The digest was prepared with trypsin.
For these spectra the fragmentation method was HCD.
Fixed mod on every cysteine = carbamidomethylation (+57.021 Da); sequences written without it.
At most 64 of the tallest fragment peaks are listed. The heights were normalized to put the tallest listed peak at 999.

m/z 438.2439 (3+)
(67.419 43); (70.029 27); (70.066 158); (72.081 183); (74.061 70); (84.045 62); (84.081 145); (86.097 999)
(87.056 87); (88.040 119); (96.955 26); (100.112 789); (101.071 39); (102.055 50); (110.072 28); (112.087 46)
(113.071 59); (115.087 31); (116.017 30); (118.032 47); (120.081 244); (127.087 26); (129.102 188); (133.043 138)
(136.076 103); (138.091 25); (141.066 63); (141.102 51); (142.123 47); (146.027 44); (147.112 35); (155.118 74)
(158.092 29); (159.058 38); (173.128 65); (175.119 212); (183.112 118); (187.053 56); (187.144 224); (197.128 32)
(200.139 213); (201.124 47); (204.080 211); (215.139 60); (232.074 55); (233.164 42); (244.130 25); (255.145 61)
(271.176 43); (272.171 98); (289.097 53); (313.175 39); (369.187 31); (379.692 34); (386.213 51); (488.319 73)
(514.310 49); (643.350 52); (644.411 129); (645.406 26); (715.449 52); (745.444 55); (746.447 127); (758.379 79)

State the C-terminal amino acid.
Residue: arginine (R).

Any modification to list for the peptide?
Nope.

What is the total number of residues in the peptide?
Its length is 11 residues.

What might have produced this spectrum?
NLLTLDEKNPR
ID confidence: firm

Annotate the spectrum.
175.12 [y1], 272.17 [y2], 386.21 [y3], 514.31 [y4], 643.35 [y5], 758.38 [y6], 379.69 [y6(2+)], 158.09 [y1-17], 255.15 [y2-17], 369.19 [y3-17], 313.18 [y5-18(2+)], 87.06 [a1], 200.14 [a2], 70.07 [immonium P], 74.06 [immonium T], 84.05 [immonium E-18], 84.08 [immonium K-17], 86.10 [immonium L/I], 88.04 [immonium D], 102.06 [immonium E], 112.09 [immonium R-17]
Apparently also in the isolation window: CAGVSLIR [z=2] - 232.07 [b2], 289.10 [b3], 488.32 [y4], 644.41 [y6], 715.45 [y7]